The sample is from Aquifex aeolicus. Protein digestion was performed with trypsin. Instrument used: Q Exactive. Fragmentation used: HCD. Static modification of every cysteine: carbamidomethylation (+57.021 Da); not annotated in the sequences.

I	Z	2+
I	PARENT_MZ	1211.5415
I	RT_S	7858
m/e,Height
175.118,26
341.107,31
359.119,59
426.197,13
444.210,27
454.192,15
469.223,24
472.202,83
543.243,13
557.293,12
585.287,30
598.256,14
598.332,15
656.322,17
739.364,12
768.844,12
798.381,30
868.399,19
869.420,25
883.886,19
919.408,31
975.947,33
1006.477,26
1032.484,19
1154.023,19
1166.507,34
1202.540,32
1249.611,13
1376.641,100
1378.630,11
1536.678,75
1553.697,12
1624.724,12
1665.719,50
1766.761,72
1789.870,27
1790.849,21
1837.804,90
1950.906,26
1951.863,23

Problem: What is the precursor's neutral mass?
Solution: (m/z − 1.00728) × 2 = 2421.068 Da.

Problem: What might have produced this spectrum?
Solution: N(+0.98)GADIIATECPLCHASLEMYR, 99%

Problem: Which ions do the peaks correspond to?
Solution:
175.118 → y1
469.223 → y3
598.256 → y4
798.381 → y6
869.420 → y7
1006.477 → y8
1166.507 → y9
1376.641 → y11
1536.678 → y12
768.844 → y12(2+)
1665.719 → y13
1766.761 → y14
883.886 → y14(2+)
1837.804 → y15
919.408 → y15(2+)
1950.906 → y16
975.947 → y16(2+)
1032.484 → y17(2+)
1154.023 → y20(2+)
359.119 → b4
472.202 → b5
585.287 → b6
656.322 → b7
1624.724 → b15
341.107 → b4-H2O
454.192 → b5-H2O
739.364 → b8-H2O
868.399 → b9-H2O
444.210 → a5
557.293 → a6
1202.540 → parent-H2O(2+)

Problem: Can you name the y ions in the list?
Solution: y1, y3, y4, y6, y7, y8, y9, y11, y12, y13, y14, y15, y16, y17 and y20.